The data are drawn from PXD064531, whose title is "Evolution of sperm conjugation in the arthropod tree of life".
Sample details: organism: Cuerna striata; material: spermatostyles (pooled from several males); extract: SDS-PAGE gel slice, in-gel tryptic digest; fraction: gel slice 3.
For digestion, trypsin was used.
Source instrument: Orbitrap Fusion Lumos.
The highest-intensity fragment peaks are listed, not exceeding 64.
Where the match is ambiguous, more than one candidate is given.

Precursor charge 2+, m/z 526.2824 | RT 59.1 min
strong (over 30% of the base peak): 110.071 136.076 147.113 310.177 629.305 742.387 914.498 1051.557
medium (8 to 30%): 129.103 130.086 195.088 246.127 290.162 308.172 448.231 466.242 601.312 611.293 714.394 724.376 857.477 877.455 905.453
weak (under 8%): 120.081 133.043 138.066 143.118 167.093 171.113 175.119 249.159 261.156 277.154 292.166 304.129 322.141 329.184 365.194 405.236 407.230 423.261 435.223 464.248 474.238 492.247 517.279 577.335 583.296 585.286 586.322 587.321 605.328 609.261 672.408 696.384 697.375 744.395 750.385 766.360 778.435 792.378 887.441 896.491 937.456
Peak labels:
y1: 147.11
y2: 310.18
y3: 423.26
y4: 586.32
y6: 744.40
y7: 857.48
y8: 914.50
b2: 195.09
b3: 308.17
b4: 365.19
b5: 466.24
b6: 629.31
b7: 742.39
b8: 905.45
y1-H2O: 129.10
y1-NH3: 130.09
y2-H2O: 292.17
y8-H2O: 896.49
b3-H2O: 290.16
b5-H2O: 448.23
b6-H2O: 611.29
b7-H2O: 724.38
b8-H2O: 887.44
a2: 167.09
a6: 601.31
a7: 714.39
a8: 877.46
parent-H2O++: 517.28
parent: 1051.56
int GL-CO: 143.12
int GL: 171.11
int YI-CO: 249.16
int YI: 277.15
int GTY-H2O: 304.13
int GTY: 322.14
int GLGT: 329.18
int LGTY: 435.22
Imm-H: 110.07
Imm-Y: 136.08
Putative peptide: HGLGTYIYK, firm, 99%
Matched intensity: 88%
Backbone bonds with an ion: 8 of 8
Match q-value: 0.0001
Order not shown by the fragments: none